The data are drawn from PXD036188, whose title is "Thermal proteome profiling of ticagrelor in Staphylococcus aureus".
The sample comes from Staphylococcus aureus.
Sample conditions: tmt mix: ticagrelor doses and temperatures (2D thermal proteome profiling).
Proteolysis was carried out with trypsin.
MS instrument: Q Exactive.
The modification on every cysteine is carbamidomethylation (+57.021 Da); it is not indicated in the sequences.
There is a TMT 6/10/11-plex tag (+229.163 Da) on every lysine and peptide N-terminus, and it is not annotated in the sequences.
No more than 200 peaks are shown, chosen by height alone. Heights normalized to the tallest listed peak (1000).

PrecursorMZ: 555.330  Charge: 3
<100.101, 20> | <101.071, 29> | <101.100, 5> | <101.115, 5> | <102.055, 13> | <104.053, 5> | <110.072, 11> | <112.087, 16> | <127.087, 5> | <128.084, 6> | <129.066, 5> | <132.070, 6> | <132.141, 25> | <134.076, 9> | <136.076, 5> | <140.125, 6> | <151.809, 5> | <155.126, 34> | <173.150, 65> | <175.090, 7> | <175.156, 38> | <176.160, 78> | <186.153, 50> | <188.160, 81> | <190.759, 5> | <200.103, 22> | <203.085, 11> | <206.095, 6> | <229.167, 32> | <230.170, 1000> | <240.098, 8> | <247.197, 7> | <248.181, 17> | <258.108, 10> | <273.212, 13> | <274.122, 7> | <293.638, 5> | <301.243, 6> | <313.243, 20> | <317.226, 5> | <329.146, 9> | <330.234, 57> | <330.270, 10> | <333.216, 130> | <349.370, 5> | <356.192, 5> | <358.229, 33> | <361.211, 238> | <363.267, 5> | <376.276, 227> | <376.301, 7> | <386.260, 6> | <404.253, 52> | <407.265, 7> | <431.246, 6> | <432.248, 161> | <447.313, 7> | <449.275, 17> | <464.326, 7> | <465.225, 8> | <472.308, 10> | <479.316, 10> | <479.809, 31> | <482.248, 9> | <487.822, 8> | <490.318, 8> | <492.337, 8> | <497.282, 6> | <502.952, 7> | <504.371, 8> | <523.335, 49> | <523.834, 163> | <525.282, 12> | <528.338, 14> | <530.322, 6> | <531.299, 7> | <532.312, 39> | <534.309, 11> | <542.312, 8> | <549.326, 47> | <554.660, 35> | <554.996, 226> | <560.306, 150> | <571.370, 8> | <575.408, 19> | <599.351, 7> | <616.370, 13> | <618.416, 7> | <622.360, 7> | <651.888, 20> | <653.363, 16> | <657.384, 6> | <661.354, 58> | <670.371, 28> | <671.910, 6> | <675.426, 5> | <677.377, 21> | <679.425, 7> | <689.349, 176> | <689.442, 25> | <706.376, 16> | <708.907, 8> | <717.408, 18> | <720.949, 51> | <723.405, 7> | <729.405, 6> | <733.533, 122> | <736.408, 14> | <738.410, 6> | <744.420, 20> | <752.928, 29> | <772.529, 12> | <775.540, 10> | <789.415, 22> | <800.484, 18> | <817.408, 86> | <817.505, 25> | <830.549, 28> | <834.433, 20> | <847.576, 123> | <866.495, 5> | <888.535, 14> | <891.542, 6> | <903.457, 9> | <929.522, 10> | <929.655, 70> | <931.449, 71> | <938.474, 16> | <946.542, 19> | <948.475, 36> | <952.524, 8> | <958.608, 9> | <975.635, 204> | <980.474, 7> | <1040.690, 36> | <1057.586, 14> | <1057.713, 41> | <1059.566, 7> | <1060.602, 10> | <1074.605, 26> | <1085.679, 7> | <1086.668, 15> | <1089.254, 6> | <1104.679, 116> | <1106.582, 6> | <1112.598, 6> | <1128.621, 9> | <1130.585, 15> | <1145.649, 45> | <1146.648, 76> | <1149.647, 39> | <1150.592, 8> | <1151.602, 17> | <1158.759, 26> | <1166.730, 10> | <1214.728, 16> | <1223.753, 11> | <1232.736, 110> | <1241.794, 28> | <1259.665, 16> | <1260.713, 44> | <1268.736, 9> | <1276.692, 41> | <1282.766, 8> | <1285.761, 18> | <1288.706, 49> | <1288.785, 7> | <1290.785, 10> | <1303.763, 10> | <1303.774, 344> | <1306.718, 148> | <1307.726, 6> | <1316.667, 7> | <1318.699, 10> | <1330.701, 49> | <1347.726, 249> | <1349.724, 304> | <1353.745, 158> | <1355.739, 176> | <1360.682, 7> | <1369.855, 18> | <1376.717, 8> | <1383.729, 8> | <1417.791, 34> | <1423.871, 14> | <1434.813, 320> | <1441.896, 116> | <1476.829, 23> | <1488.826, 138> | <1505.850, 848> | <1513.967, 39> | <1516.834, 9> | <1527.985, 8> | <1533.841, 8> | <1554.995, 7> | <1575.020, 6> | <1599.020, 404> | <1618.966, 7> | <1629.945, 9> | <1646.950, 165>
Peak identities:
* 376.276 = y1
* 733.533 = y2
* 847.576 = y3
* 975.635 = y4
* 1104.679 = y5
* 1232.736 = y6
* 1303.774 = y7
* 361.211 = b1
* 432.248 = b2
* 560.306 = b3
* 689.349 = b4
* 817.408 = b5
* 931.449 = b6
* 1288.706 = b7
* 830.549 = y3-17
* 958.608 = y4-17
* 479.809 = y4-17(2+)
* 1086.668 = y5-18
* 1214.728 = y6-18
* 1285.761 = y7-18
* 333.216 = a1
* 404.253 = a2
* 532.312 = a3
* 661.354 = a4
* 789.415 = a5
* 903.457 = a6
* 1260.713 = a7
* 549.326 = prec-18(3+)
* 329.146 = internal AQE
* 729.405 = internal EQNK
* 101.071 = imm. Q
* 102.055 = imm. E
* 104.053 = imm. M
* 230.170 = cleaved tag
Top candidate: MAQEQNKK, probability 99%
Chemical formula: C63[13C]12H129N16[15N]3O20S; Calculated monoisotopic mass: 1662.9696 Da; Intensity explained: 39%; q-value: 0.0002; Neutral mass: 1662.968 Da; Stretches of unproven order: none